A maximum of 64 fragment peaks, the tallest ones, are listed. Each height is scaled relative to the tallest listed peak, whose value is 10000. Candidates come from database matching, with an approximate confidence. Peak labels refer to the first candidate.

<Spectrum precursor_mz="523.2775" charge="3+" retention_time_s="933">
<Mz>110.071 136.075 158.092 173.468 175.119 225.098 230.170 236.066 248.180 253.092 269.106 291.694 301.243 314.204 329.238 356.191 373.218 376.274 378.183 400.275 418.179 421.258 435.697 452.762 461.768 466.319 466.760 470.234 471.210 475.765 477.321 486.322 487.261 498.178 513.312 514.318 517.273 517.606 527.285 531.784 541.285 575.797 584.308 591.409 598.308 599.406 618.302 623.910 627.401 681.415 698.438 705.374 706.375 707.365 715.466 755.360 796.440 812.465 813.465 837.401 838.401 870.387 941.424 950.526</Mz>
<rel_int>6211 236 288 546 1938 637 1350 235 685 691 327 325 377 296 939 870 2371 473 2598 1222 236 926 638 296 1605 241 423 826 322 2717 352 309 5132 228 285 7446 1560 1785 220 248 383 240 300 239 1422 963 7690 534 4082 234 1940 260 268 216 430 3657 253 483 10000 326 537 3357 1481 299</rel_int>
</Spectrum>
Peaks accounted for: 110.071 [H immonium] | 158.092 [y1-NH3] | 175.119 [y1] | 225.098 [internal-DH-CO] | 230.170 [cleaved tag] | 253.092 [internal-DH] | 269.106 [internal-HM] | 301.243 [a1] | 329.238 [b1] | 356.191 [y3-NH3] | 373.218 [y3] | 378.183 [y6 2+] | 400.275 [b2] | 435.697 [y7 2+] | 466.760 [b7-H2O 2+] | 470.234 [y4-NH3] | 471.210 [y8 2+] | 475.765 [b7 2+] | 486.322 [a3] | 487.261 [y4] | 498.178 [internal-DHMN] | 514.318 [b3] | 517.273 [parent-H2O 3+] | 517.606 [parent-NH3 3+] | 541.285 [b8 2+] | 598.308 [b9 2+] | 599.406 [a4] | 618.302 [y5] | 627.401 [b4] | 681.415 [b5-NH3] | 698.438 [b5] | 755.360 [y6] | 796.440 [b6-NH3] | 813.465 [b6] | 870.387 [y7] | 941.424 [y8] | 950.526 [b7]
Candidate: [TMT6plex]-VANLADHMNPTR
P(correct): 99%
Other possibilities: n/a
Modified residues: a TMT 6/10/11-plex tag on the N-terminus | Elemental formula: C63[13C]4H111N20[15N]O20S | Source protein: Ubiquitin-like modifier-activating enzyme ATG7 (CTHT_0052280, G0SDM2) | Position in protein: 324-335 | Observed mass: 1566.811 Da | Residues whose order the peaks leave open: P10-T11

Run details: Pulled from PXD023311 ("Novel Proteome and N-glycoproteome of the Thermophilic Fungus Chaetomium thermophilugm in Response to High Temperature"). Origin (species): Thermochaetoides thermophila. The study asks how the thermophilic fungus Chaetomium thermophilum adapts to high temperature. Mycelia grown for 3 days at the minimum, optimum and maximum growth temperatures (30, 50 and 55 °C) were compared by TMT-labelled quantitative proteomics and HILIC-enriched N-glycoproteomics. Digestion was done with trypsin. Fragmentation was carried out by HCD, with Q Exactive Plus as the instrument.